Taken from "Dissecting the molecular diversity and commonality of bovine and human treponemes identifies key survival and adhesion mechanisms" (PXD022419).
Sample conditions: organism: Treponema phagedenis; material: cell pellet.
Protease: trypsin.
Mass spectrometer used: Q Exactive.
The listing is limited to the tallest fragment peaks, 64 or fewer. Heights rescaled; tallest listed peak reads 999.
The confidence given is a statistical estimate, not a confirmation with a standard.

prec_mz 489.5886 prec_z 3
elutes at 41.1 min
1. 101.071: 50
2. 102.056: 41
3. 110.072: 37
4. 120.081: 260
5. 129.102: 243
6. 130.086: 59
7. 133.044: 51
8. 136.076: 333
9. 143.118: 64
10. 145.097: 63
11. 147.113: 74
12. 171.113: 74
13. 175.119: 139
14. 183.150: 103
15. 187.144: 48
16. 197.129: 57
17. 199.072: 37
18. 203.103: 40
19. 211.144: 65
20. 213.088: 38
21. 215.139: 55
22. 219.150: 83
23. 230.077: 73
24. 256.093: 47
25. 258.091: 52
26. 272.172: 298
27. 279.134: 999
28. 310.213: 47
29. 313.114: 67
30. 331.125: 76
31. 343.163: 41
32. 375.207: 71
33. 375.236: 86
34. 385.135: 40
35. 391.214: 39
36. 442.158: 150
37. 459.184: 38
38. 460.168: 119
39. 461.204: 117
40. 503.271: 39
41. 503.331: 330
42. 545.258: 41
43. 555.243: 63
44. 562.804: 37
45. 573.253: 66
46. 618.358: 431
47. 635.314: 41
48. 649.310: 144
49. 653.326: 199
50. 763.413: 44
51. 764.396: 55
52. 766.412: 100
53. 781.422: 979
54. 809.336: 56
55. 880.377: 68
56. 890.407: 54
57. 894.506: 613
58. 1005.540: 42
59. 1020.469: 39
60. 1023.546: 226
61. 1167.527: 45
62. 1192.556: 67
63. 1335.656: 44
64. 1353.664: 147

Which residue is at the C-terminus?
Lysine [K].

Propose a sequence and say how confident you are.
  LGGDTEIYDSLRK [99%]

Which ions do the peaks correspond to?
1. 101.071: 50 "n/a"
2. 102.056: 41 "imm. E"
3. 110.072: 37 "n/a"
4. 120.081: 260 "n/a"
5. 129.102: 243 "y1-H2O"
6. 130.086: 59 "y1-NH3"
7. 133.044: 51 "n/a"
8. 136.076: 333 "imm. Y"
9. 143.118: 64 "a2"
10. 145.097: 63 "n/a"
11. 147.113: 74 "y1"
12. 171.113: 74 "b2"
13. 175.119: 139 "n/a"
14. 183.150: 103 "n/a"
15. 187.144: 48 "n/a"
16. 197.129: 57 "n/a"
17. 199.072: 37 "n/a"
18. 203.103: 40 "n/a"
19. 211.144: 65 "n/a"
20. 213.088: 38 "n/a"
21. 215.139: 55 "n/a"
22. 219.150: 83 "n/a"
23. 230.077: 73 "int. GGD"
24. 256.093: 47 "n/a"
25. 258.091: 52 "n/a"
26. 272.172: 298 "n/a"
27. 279.134: 999 "n/a"
28. 310.213: 47 "n/a"
29. 313.114: 67 "n/a"
30. 331.125: 76 "int. GGDT"
31. 343.163: 41 "b4"
32. 375.207: 71 "n/a"
33. 375.236: 86 "n/a"
34. 385.135: 40 "n/a"
35. 391.214: 39 "y6(2+)"
36. 442.158: 150 "n/a"
37. 459.184: 38 "n/a"
38. 460.168: 119 "n/a"
39. 461.204: 117 "n/a"
40. 503.271: 39 "y8-H2O(2+)"
41. 503.331: 330 "y4"
42. 545.258: 41 "a6"
43. 555.243: 63 "b6-H2O"
44. 562.804: 37 "y9(2+)"
45. 573.253: 66 "b6"
46. 618.358: 431 "y5"
47. 635.314: 41 "n/a"
48. 649.310: 144 "n/a"
49. 653.326: 199 "n/a"
50. 763.413: 44 "y6-H2O"
51. 764.396: 55 "y6-NH3"
52. 766.412: 100 "n/a"
53. 781.422: 979 "y6"
54. 809.336: 56 "n/a"
55. 880.377: 68 "n/a"
56. 890.407: 54 "n/a"
57. 894.506: 613 "y7"
58. 1005.540: 42 "y8-H2O"
59. 1020.469: 39 "n/a"
60. 1023.546: 226 "y8"
61. 1167.527: 45 "n/a"
62. 1192.556: 67 "n/a"
63. 1335.656: 44 "y12-H2O"
64. 1353.664: 147 "y12"

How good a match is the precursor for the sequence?
The calculated m/z equals 489.5877; accordingly, the error equals +1.8 ppm.

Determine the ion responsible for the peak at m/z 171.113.
m/z 171.113 is b2: the first 2 residues (LG), charge 1+.